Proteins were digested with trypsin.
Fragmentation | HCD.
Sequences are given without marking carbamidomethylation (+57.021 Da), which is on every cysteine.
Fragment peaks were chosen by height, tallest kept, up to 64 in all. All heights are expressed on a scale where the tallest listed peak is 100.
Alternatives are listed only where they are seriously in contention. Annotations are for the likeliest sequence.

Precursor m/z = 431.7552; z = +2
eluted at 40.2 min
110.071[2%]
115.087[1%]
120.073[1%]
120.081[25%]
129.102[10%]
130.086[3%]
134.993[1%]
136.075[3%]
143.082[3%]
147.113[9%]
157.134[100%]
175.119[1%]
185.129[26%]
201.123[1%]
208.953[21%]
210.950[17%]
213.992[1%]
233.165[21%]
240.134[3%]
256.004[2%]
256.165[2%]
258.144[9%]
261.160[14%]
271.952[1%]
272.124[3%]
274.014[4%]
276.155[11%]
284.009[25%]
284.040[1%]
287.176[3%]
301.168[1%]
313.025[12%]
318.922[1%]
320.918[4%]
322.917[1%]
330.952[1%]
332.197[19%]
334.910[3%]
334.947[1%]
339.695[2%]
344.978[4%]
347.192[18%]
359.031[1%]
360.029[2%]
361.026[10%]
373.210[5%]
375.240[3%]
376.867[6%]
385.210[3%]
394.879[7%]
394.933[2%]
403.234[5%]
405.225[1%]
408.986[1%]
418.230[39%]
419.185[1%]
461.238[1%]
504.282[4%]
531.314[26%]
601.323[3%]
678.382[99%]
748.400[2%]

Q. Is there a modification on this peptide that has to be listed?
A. Yes. To be listed: deamidation on Q7.

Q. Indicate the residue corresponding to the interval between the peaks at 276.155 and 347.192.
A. Here the gap is 71.037, a match for alanine (A) with its residue mass of 71.037.

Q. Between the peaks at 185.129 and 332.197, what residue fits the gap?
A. Observed difference: 147.068. Matching residue: phenylalanine (F). Residue mass: 147.068.

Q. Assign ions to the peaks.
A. y1 +K at 147.113, y2 +Q[Deamidated] at 276.155, y3 +A at 347.192, y4 +A at 418.230, y5 +L at 531.314, y6 +F at 678.382, y6++ at 339.695, b2 +AI at 185.129, b3 +F at 332.197, y1-H2O at 129.102, y1-NH3 at 130.086, y2-H2O at 258.144, a2 at 157.134, int AA-CO at 115.087, int AA at 143.082, int IF-CO at 233.165, int LAA at 256.165, int IF at 261.160, int AAQ[Deamidated] at 272.124, int LAAQ[Deamidated] at 385.210, int FLAA at 403.234, Imm-F at 120.081

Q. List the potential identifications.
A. AIFLAAQ[Deamidated]K (confident)

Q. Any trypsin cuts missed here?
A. None.

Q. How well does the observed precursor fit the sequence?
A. m/z calculated: 431.7553. Resulting error: -0.2 ppm.

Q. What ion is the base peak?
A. The annotation at m/z 157.134 is a2, which stands for the first 2 residues (AI), charge 1+, minus CO.

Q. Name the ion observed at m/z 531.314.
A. Ion y5 is the peak at m/z 531.314: the last 5 residues (LAAQK), charge 1+.